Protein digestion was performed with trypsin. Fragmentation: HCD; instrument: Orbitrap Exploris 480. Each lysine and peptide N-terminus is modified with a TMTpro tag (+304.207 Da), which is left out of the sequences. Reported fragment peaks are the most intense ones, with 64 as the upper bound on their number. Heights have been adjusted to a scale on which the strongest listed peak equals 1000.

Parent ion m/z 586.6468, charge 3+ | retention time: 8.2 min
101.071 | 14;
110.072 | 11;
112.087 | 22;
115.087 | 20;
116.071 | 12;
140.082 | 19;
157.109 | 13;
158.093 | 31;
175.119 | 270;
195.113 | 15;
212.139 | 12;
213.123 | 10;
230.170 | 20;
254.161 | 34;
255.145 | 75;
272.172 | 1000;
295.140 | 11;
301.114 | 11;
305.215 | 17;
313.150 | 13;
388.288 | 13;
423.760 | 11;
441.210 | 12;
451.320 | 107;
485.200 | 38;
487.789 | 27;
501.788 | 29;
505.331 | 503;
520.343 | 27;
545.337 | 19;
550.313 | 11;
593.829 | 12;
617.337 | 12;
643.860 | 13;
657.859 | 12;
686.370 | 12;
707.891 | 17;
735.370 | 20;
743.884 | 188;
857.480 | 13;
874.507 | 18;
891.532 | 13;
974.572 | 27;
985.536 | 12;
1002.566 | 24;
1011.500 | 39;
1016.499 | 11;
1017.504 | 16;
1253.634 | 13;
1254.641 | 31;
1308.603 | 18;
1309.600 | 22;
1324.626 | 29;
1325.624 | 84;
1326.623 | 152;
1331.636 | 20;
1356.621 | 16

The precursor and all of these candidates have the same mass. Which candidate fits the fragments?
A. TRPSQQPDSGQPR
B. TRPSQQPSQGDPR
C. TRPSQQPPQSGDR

B.

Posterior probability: 0.99
What each peak is:
* 101.071 = Imm-Q
* 112.087 = Imm-R-NH3
* 157.109 = y1-H2O
* 158.093 = y1-NH3
* 175.119 = y1
* 254.161 = y2-H2O
* 255.145 = y2-NH3
* 272.172 = y2
* 295.140 = PSQ-H2O internal
* 301.114 = QGD internal
* 305.215 = cleaved tag
* 313.150 = PSQ internal
* 441.210 = PSQQ internal
* 485.200 = PSQGD internal
* 501.788 = b6++
* 545.337 = b2-NH3
* 550.313 = b7++
* 593.829 = b8++
* 657.859 = b9++
* 686.370 = b10++
* 735.370 = b11-NH3++
* 743.884 = b11++
* 857.480 = b5-NH3
* 874.507 = b5
* 974.572 = a6
* 985.536 = b6-NH3
* 1002.566 = b6